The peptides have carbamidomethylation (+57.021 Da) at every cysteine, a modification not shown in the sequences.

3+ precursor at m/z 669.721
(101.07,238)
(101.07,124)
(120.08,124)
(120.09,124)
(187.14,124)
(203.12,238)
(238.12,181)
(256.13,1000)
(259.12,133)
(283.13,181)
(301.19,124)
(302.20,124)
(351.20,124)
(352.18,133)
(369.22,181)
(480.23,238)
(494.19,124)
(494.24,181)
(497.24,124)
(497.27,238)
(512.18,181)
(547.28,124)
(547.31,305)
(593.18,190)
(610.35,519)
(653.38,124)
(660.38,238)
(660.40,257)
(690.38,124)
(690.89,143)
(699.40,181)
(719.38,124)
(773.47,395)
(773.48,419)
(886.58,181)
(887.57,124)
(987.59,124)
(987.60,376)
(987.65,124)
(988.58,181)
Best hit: [+42.0106]-VNIQLPGQQTLLITEVAK
Assignment confidence: 85%
Other contenders: none
Modifications: acetylation on the N-terminus | Chemical formula: C90H155N23O28 | Intensity explained: 62% | Bonds covered: 9 of 17 | From protein: Beta-xylosidase/alpha-L-arabinofuranosidase 2 (Xyl2_1, A0A438HJJ1) | Residues: 513-530 | Precursor neutral mass: 2006.141 Da | Residues whose order the peaks leave open: V1-N2, P6-Q9, T14-K18
Matched peaks:
- y5, 547.31
- y6, 660.40
- y7, 773.48
- y8, 886.58
- y9, 987.60
- y13 2+, 699.40
- b2, 256.13
- b3, 369.22
- b4, 497.27
- b5, 610.35
- y2-NH3 2+, 101.07
- y13-NH3 2+, 690.89
- b2-H2O, 238.12
- b3-H2O, 351.20
- b3-NH3, 352.18
- b4-NH3, 480.23
- b6-NH3, 690.38
- internal PGQ, 283.13
- Imm-Q, 101.07
- y8 isotope, 887.57

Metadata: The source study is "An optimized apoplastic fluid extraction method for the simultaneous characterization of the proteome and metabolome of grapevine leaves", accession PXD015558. The sample material stems from Vitis vinifera. The digestion used trypsin. What were the spectra measured on? TripleTOF 6600.